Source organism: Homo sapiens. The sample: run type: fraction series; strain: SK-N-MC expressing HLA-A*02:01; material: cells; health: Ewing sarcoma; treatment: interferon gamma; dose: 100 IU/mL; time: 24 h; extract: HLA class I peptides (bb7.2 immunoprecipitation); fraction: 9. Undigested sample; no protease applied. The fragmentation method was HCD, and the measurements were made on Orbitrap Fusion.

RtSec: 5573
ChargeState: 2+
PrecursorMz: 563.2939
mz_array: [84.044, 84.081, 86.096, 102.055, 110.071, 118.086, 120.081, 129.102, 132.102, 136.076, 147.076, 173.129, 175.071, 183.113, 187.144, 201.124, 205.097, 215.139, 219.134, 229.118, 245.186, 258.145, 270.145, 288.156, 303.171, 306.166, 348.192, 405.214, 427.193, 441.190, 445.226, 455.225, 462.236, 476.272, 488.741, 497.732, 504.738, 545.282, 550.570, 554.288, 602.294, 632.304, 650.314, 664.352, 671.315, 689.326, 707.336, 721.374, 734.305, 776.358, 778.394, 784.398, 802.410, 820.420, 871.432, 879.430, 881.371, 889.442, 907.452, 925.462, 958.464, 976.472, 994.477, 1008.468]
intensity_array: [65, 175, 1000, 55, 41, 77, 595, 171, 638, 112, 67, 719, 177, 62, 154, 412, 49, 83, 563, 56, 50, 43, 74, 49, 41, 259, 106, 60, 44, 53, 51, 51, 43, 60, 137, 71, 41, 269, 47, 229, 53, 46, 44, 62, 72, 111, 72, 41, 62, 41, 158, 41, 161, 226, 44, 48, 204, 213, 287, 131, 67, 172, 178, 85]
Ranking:
1. SLFGGTSGLSSL 0.99
PTMs: none | Molecular formula: C49H80N12O18 | Calculated monoisotopic mass: 1124.5714 Da | Intensity explained: 73% | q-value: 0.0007 | Organism: Homo sapiens | Measured neutral mass: 1124.573 Da
Fragment matches:
86.096 Imm-L/I
120.081 Imm-F
132.102 y1
147.076 int SS-CO
173.129 a2
175.071 int SS
183.113 b2-H2O
201.124 b2
205.097 int FG
219.134 y2
258.145 int SGL
288.156 y3-H2O
306.166 y3
348.192 b3
405.214 b4
462.236 b5
476.272 y5
554.288 p-H2O++
632.304 b7-H2O
650.314 b7
664.352 y7
689.326 b8-H2O
707.336 b8
721.374 y8
778.394 y9
802.410 b9-H2O
820.420 b9
889.442 b10-H2O
907.452 b10
925.462 y10
976.472 b11-H2O
994.477 b11